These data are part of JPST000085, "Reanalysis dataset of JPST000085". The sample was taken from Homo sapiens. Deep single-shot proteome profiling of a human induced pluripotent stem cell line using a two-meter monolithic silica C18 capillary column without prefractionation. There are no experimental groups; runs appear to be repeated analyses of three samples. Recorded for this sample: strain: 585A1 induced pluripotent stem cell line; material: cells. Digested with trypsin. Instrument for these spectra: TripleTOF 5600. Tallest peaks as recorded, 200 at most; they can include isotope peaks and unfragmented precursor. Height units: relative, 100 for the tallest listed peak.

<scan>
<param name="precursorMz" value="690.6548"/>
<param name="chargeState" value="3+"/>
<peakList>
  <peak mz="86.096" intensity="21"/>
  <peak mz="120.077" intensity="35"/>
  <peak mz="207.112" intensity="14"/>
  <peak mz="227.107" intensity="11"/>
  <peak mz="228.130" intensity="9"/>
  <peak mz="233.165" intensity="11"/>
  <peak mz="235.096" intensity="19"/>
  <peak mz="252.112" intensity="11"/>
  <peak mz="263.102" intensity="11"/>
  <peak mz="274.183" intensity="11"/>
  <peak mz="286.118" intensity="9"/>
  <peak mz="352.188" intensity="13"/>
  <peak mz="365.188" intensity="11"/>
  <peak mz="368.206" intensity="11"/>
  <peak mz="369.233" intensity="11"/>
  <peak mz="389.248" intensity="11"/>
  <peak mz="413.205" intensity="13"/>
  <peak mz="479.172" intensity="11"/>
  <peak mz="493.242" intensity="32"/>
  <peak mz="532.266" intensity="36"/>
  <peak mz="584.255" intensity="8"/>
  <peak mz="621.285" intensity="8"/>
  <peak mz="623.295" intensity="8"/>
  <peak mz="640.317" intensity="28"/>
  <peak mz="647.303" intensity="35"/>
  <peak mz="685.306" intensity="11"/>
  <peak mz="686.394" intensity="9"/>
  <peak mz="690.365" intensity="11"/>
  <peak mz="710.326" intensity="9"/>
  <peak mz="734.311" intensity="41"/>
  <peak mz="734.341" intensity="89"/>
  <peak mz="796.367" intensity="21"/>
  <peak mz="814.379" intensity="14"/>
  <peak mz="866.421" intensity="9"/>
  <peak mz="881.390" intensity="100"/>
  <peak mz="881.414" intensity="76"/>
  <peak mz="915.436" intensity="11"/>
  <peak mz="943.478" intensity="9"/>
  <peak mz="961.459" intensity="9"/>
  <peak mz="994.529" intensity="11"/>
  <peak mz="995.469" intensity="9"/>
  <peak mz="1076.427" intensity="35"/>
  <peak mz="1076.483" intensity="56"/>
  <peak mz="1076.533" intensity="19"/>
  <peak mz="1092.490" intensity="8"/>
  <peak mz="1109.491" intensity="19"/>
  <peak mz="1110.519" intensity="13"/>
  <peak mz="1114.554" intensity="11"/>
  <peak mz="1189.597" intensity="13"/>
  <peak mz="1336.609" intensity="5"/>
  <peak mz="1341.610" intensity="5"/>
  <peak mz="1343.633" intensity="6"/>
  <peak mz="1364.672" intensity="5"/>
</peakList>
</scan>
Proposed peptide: HNIQFSSFDIFSDEEVR
ID confidence: 0.99
Modified residues: none
Chemical formula: C92H132N24O31
Theoretical neutral mass: 2068.9490 Da
Mass error: -3.1 ppm
Bonds covered: 13 of 16
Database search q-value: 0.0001
Protein: Glutaredoxin-3 (GLRX3, O76003)
Position in protein: 172-188
Organism: Homo sapiens
Order not fixed by the main ion series: H1-N2, V16-R17
Ion assignments:
| m/z | ion |
|---|---|
| 86.096 | Imm-L/I |
| 120.077 | Imm-F |
| 252.112 | b2 |
| 263.102 | internal FD |
| 274.183 | y2 |
| 365.188 | b3 |
| 479.172 | internal FSDE |
| 493.242 | b4 |
| 532.266 | y4 |
| 623.295 | b5-NH3 |
| 640.317 | b5 |
| 647.303 | y5 |
| 710.326 | b6-NH3 |
| 734.341 | y6 |
| 796.367 | b7-H2O |
| 814.379 | b7 |
| 881.390 | y7 |
| 961.459 | b8 |
| 1076.483 | b9 |
| 1092.490 | y9-NH3 |
| 1109.491 | y9 |
| 1336.609 | b11 |
| 1343.633 | y11 |